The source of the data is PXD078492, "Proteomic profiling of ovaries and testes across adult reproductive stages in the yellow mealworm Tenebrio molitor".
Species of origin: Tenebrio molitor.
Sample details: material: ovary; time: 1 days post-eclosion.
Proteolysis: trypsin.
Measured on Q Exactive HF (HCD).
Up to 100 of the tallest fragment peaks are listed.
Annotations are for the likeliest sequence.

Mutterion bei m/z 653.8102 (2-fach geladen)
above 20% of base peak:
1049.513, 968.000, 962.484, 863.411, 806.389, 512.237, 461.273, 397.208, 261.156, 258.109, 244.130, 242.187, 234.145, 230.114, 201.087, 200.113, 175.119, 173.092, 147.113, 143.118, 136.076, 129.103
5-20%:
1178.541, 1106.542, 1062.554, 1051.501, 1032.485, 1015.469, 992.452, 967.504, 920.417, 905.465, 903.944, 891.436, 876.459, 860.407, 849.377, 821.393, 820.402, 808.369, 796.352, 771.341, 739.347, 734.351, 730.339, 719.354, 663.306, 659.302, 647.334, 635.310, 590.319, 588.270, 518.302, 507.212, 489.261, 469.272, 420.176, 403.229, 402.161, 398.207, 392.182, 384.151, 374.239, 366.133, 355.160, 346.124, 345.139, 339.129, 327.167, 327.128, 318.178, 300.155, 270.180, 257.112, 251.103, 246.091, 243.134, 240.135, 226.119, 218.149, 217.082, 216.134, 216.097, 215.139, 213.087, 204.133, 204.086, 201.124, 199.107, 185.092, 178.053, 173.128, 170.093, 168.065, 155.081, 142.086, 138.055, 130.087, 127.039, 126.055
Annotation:
129.103 y1-H2O
130.087 y1-NH3
147.113 y1
230.114 a2
244.130 y2-NH3
258.109 b2
261.156 y2
327.128 b3-H2O
345.139 b3
346.124 SEE internal
374.239 y3
384.151 b4-H2O
402.161 b4
461.273 y4
588.270 b6
590.319 y5
719.354 y6
806.389 y7
905.465 y8
962.484 y9
1032.485 y10-NH3
1049.513 y10
1178.541 y11
Possible sequences:
- (+57.02)-AESGVSEESLNK - 70%
- AE(+57.02)SGVSEESLNK - 15%
Too few site-determining ions to place the modification firmly.
Measured neutral mass: 1305.606 Da